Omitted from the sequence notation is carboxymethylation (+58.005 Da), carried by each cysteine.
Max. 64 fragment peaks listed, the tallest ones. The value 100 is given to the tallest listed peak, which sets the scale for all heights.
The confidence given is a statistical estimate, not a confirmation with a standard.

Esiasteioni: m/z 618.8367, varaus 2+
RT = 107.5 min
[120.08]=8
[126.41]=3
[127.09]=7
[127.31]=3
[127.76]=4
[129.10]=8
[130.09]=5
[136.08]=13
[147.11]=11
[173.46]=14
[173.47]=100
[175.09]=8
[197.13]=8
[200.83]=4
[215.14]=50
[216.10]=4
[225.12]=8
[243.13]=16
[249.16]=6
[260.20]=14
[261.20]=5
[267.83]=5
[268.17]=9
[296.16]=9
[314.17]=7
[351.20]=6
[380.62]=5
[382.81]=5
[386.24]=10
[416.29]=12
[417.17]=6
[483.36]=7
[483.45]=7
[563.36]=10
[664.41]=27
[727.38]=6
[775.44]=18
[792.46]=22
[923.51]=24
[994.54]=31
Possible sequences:
1) ELAMQTFGVLK, probability 99%
PTMs: none
Formula: C56H93N13O16S
Theoretical neutral mass: 1235.6584 Da
Explained intensity: 53%
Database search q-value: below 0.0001
Protein's organism: Homo sapiens
Neutral mass: 1235.659 Da
Order not shown by the fragments: E1-L2, G8-V9
Fragment ions: [(120.08, "immonium F"), (129.10, "y1-H2O"), (130.09, "y1-NH3"), (147.11, "y1"), (215.14, "a2"), (225.12, "b2-H2O"), (243.13, "b2"), (260.20, "y2"), (296.16, "b3-H2O"), (314.17, "b3"), (416.29, "y4"), (563.36, "y5"), (664.41, "y6"), (775.44, "y7-NH3"), (792.46, "y7"), (923.51, "y8"), (994.54, "y9")]

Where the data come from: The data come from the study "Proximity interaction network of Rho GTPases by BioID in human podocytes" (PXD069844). Source species: Homo sapiens. Sample conditions: material: immortalized podocytes, streptavidin pulldown. Protease for the digest: trypsin. The spectra were recorded on Orbitrap Fusion.